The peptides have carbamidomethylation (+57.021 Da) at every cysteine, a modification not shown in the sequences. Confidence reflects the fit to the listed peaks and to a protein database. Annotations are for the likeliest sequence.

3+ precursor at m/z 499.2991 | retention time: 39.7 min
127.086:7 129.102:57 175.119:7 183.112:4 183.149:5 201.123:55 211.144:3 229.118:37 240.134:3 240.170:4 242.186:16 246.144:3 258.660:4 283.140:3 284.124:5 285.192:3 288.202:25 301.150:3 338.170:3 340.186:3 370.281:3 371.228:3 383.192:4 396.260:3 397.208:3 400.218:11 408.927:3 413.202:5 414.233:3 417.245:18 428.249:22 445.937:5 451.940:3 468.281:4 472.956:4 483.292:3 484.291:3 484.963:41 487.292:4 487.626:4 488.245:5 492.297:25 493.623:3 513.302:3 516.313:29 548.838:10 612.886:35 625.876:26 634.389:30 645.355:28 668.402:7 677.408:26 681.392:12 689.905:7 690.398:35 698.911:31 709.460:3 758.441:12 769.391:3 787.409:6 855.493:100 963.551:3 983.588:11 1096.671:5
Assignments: 175.119: y1, 288.202: y2, 417.245: y3, 516.313: y4, 258.660: y4^2, 645.355: y5, 758.441: y6, 855.493: y7, 428.249: y7^2, 983.588: y8, 492.297: y8^2, 1096.671: y9, 548.838: y9^2, 612.886: y10^2, 408.927: y10^3, 677.408: y11^2, 451.940: y11^3, 400.218: b3, 513.302: b4, 483.292: y8-18^2, 668.402: y11-18^2, 383.192: b3-17, 963.551: b8-17, 493.623: prec-17^3, 183.149: internal PL-28, 201.123: internal EV-28, 211.144: internal PL, 229.118: internal EV, 242.186: internal KL, 340.186: internal PLE, 370.281: internal KLK, 371.228: internal EKL, 468.281: internal KPLE
Leading candidate: [Carbamyl]-VEKLKPLEVELR, probability 0.98
Modified residues: carbamylation on the N-terminus
Theoretical neutral mass: 1494.8770 Da
Backbone bonds with an ion: 11 of 11
Source protein: Transmembrane emp24 domain-containing protein 10 (TMED10, P49755)
Protein positions: 141-152
Species: Homo sapiens
Order not shown by the fragments: none

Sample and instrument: Organism of origin: Homo sapiens. Recorded for this sample: clinical group: histologically normal; time: adult; material: adrenal gland; extract: SDS-PAGE gel protein fractionation; method: gel fractionation, LTQ Orbitrap Velos; fraction: 25. The enzyme used for digestion was trypsin. These are HCD spectra.